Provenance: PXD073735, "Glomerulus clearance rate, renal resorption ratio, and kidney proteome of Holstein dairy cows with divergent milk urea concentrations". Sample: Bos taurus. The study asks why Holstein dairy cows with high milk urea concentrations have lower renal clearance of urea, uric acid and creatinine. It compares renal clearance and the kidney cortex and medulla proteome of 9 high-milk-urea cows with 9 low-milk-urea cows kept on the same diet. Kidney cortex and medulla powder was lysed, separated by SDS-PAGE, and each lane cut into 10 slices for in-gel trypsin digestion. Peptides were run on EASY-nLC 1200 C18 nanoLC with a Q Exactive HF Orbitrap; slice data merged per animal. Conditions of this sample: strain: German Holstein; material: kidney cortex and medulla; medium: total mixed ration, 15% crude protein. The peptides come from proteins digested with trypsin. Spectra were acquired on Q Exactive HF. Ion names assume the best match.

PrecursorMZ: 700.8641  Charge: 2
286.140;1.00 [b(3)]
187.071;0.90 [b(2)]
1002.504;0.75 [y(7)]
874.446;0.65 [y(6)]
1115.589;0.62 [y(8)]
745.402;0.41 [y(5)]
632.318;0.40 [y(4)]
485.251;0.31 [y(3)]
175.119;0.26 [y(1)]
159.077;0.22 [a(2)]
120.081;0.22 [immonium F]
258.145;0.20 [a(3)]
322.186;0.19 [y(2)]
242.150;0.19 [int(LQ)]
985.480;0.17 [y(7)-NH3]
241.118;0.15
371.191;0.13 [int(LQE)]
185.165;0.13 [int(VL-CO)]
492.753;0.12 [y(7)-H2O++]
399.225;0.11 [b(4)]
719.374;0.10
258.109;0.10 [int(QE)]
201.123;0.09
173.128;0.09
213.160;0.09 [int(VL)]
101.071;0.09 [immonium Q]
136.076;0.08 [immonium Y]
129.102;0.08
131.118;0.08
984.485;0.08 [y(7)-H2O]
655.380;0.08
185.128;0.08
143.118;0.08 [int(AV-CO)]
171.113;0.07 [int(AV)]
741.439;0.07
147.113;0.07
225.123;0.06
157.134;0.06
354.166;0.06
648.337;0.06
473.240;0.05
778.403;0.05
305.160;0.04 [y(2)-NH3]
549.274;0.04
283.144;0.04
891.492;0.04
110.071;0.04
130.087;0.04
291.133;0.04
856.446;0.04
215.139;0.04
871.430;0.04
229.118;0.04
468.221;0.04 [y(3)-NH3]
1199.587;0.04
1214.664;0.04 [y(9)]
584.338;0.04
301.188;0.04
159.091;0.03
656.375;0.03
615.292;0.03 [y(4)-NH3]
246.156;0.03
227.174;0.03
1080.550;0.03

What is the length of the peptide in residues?
Number of residues: 11.

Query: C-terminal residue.
It is arginine (R).

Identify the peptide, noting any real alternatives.
1. DAVLQELFYFR	0.99